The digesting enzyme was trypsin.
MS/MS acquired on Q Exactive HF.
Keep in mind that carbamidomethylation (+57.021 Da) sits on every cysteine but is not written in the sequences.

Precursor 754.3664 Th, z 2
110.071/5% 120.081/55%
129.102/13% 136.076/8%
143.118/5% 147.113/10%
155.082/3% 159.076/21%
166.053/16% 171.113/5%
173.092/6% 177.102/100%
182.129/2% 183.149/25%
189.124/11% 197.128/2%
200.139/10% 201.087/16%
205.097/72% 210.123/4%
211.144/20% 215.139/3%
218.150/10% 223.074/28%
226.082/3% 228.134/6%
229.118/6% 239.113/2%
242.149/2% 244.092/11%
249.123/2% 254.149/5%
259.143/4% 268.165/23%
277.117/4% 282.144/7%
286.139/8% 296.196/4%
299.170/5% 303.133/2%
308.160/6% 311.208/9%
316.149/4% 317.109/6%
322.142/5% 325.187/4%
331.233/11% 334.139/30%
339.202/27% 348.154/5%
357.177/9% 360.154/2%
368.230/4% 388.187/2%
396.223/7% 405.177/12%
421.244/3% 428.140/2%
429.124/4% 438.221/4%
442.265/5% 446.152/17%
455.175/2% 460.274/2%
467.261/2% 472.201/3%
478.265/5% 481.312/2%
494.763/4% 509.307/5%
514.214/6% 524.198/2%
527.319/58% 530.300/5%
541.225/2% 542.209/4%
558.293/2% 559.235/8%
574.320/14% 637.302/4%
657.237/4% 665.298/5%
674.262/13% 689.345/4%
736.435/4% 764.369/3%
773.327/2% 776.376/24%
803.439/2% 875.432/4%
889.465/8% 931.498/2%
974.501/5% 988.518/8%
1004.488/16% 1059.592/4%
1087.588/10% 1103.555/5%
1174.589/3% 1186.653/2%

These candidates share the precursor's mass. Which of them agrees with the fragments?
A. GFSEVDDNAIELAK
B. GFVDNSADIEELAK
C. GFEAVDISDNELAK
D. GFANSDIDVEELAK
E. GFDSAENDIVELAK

C, namely GFEAVDISDNELAK.

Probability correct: 99%
Peak assignments: 147.113 y1, 218.150 y2, 331.233 y3, 460.274 y4, 574.320 y5, 689.345 y6, 776.376 y7, 889.465 y8, 1004.488 y9, 1103.555 y10, 1174.589 y11, 205.097 b2, 334.139 b3, 405.177 b4, 129.102 y1-H2O, 200.139 y2-H2O, 442.265 y4-H2O, 177.102 a2, 286.139 int. AVD, 316.149 int. DIS, 317.109 int. SDN, 348.154 int. FEA, 357.177 int. NEL, 446.152 int. SDNE, 472.201 int. DNEL, 120.081 imm F